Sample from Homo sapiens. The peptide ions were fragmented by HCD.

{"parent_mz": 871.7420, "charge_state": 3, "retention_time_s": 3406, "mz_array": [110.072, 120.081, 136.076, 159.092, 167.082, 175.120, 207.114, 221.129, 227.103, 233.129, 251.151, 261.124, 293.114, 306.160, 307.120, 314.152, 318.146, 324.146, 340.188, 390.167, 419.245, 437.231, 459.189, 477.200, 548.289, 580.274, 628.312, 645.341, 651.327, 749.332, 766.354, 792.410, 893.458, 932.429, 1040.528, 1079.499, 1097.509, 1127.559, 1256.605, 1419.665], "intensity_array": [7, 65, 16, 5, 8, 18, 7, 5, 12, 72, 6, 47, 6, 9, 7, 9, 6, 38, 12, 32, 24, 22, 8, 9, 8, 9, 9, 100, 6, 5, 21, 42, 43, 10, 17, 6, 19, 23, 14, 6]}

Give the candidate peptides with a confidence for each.
WHLVDDPSFPYESFTFPELMR
Chance of being right: 0.99

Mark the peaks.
{"H immonium": 110.072, "F immonium": 120.081, "Y immonium": 136.076, "W immonium": 159.092, "y1": 175.120, "int. PE": 227.103, "int. PY-CO": 233.129, "int. HL": 251.151, "int. PY": 261.124, "int. YE": 293.114, "y2": 306.160, "b2": 324.146, "int. PEL": 340.188, "int. PYE": 390.167, "y3": 419.245, "b3": 437.231, "int. PYES": 477.200, "y4": 548.289, "y5-NH3": 628.312, "y5": 645.341, "b5": 651.327, "b6": 766.354, "y6": 792.410, "y7": 893.458, "b8-H2O": 932.429, "y8": 1040.528, "b9-H2O": 1079.499, "b9": 1097.509, "y9": 1127.559, "y10": 1256.605, "y11": 1419.665}

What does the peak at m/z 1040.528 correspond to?
m/z 1040.528, ion y8, the last 8 residues (FTFPELMR), charge 1+.

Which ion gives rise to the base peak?
m/z 645.341 is assigned as y5, that is, the last 5 residues (PELMR), charge 1+.

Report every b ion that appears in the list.
b2, b3, b5, b6 and b9.